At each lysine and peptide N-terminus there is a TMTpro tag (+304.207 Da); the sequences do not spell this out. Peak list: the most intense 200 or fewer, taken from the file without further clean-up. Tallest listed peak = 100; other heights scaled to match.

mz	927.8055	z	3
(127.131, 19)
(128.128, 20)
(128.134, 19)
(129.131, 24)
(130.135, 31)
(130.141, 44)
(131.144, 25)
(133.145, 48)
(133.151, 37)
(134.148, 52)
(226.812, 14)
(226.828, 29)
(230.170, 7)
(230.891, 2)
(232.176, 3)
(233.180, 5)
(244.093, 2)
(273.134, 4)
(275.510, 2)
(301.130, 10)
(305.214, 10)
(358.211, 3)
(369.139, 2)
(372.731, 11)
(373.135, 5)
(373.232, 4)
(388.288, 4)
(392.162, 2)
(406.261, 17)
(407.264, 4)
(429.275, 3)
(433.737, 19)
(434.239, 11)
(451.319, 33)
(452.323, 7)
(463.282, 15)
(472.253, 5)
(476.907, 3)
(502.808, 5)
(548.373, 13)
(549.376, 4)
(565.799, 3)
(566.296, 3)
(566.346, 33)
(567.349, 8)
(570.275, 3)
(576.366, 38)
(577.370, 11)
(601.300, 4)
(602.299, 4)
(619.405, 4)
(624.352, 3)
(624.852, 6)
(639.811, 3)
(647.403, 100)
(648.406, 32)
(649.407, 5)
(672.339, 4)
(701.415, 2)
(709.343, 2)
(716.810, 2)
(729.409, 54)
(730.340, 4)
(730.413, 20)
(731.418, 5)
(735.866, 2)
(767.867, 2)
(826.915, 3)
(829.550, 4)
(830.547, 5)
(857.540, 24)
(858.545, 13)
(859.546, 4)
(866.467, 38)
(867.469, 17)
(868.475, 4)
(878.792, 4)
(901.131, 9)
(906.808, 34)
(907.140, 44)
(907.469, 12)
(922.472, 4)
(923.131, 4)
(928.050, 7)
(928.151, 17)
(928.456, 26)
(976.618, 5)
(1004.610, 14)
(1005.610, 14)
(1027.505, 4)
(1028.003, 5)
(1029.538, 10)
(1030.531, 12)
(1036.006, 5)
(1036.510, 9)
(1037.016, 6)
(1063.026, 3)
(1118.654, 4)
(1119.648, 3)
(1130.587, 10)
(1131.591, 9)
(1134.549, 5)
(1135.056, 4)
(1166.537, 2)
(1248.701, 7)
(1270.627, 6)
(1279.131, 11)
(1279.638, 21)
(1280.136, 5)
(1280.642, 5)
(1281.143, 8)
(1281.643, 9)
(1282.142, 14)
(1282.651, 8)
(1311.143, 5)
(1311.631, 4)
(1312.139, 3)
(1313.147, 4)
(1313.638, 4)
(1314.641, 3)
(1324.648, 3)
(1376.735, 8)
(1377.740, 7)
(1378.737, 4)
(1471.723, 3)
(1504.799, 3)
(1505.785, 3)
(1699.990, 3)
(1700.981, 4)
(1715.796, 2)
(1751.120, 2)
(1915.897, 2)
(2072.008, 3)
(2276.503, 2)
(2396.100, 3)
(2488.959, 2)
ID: TGIAPLFNEEQM[Oxidation]TYHYDK
Chance of being right: 99%
Chemical formula: C113[13C]14H191N25[15N]4O38S
Calculated mass: 2780.3977 Da
Mass error: -1.1 ppm
Intensity explained: 67%
Protein match: Superoxide dismutase (sodB, Q6MHD3)
Residues: 12-29
Protein's organism: Bdellovibrio bacteriovorus
Neutral mass: 2780.395 Da
Matched peaks:
- reporter ion, 127.131
- reporter ion, 128.128
- reporter ion, 128.134
- reporter ion, 129.131
- reporter ion, 130.135
- reporter ion, 130.141
- reporter ion, 131.144
- reporter ion, 133.145
- reporter ion, 133.151
- reporter ion, 134.148
- internal NE, 244.093
- internal YH-CO, 273.134
- internal YH, 301.130
- cleaved tag, 305.214
- internal PLF, 358.211
- internal NEE, 373.135
- b1, 406.261
- b1 M+1, 407.264
- y4++, 433.737
- y4++ M+1, 434.239
- y1, 451.319
- y1 M+1, 452.323
- b2, 463.282
- internal PLFN, 472.253
- a3, 548.373
- a3 M+1, 549.376
- y6++, 565.799
- y6++ M+1, 566.296
- y2, 566.346
- y2 M+1, 567.349
- b3, 576.366
- b3 M+1, 577.370
- internal PLFNE, 601.300
- a4, 619.405
- b4, 647.403
- b4 M+1, 648.406
- b4 M+2, 649.407
- y3, 729.409
- internal PLFNEE, 730.340
- y3 M+1, 730.413
- y3 M+2, 731.418
- y9-CH4SO++, 735.866
- y9++, 767.867
- a6, 829.550
- b6, 857.540
- b6 M+1, 858.545
- b6 M+2, 859.546
- y4, 866.467
- y4 M+1, 867.469
- y4 M+2, 868.475
- a7, 976.618
- b7, 1004.610
- b7 M+1, 1005.610
- y5, 1029.538
- b8, 1118.654
- b8 M+1, 1119.648
- y6, 1130.587
- y6 M+1, 1131.591
- b10, 1376.735
- b10 M+1, 1377.740
- b10 M+2, 1378.737
- b11, 1504.799

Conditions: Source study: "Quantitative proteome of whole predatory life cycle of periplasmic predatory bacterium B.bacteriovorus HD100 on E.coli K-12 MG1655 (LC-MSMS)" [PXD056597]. The sample under study is from Bdellovibrio bacteriovorus HD100. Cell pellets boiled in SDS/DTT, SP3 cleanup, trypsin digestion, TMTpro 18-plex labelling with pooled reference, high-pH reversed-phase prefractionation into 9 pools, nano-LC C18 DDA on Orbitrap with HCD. enzyme=trypsin. The measurements were made on Orbitrap Fusion Lumos.